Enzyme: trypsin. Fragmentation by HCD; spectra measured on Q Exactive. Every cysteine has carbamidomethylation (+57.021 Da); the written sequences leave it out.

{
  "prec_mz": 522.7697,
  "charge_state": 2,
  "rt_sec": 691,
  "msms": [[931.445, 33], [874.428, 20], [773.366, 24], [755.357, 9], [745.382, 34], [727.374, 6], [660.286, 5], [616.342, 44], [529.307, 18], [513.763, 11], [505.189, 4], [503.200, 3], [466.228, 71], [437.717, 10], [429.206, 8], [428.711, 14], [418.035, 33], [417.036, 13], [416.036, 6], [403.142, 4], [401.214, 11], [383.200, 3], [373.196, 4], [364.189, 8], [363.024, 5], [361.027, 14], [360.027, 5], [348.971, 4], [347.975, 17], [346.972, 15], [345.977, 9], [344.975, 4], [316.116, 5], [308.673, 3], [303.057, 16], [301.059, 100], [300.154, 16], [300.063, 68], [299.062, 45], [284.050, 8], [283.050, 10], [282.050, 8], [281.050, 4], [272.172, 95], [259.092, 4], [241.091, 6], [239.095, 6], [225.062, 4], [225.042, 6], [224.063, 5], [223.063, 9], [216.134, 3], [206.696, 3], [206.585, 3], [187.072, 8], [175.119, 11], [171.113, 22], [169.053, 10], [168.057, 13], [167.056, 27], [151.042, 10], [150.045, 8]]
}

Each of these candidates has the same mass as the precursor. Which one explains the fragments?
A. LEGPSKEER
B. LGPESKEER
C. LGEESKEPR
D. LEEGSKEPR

C, namely LGEESKEPR. Count the b and y ions that match: 6 for A, 6 for B, 15 for C and 10 for D.

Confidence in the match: 0.99
Marked peaks: 171.11 = b2 | 175.12 = y1 | 187.07 = int GE | 216.13 = int SK | 259.09 = int EE | 272.17 = y2 | 300.15 = b3 | 308.67 = y5(2+) | 316.12 = int GEE | 364.19 = y6-18(2+) | 373.20 = y6(2+) | 383.20 = y3-18 | 401.21 = y3 | 428.71 = y7-18(2+) | 437.72 = y7(2+) | 466.23 = y8(2+) | 513.76 = precursor-18(2+) | 529.31 = y4 | 616.34 = y5 | 727.37 = y6-18 | 745.38 = y6 | 755.36 = b7-18 | 773.37 = b7 | 874.43 = y7 | 931.45 = y8